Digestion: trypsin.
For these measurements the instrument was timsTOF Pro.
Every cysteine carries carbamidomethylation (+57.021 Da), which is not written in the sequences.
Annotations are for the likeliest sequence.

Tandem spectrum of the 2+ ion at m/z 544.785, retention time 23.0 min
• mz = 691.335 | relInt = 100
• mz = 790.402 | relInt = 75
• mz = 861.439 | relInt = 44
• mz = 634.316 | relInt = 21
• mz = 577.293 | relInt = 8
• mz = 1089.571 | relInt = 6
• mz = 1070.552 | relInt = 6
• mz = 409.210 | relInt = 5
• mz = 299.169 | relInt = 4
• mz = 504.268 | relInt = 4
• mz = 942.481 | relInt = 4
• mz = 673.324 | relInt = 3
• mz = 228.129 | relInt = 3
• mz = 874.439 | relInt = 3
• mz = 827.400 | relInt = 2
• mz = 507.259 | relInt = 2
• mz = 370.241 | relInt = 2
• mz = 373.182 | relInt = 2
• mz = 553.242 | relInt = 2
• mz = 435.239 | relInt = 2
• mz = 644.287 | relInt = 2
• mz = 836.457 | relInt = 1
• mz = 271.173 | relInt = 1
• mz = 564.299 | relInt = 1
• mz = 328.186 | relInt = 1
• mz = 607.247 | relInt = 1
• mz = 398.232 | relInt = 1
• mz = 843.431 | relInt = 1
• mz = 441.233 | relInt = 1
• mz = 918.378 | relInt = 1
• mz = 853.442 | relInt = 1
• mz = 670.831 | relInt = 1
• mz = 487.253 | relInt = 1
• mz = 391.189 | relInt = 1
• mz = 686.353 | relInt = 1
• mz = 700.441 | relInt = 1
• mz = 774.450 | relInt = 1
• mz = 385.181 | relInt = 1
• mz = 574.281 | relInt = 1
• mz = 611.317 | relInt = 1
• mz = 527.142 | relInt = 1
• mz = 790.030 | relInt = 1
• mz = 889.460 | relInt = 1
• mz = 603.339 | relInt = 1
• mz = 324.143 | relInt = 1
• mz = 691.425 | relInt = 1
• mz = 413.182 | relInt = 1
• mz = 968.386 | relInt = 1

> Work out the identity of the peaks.
691.34	y7
790.40	y8
861.44	y9
634.32	y6
577.29	y5
299.17	b4
673.32	y7-H2O
228.13	b3
370.24	a5
373.18	int GPAF
271.17	a4
398.23	b5
843.43	y9-H2O

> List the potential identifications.
GGLAVGGPAFDK
Confidence: firm

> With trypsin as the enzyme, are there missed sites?
Count: 0.

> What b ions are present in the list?
b3, b4 and b5.

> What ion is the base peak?
It is y7 at m/z 691.335: the last 7 residues (GGPAFDK), charge 1+.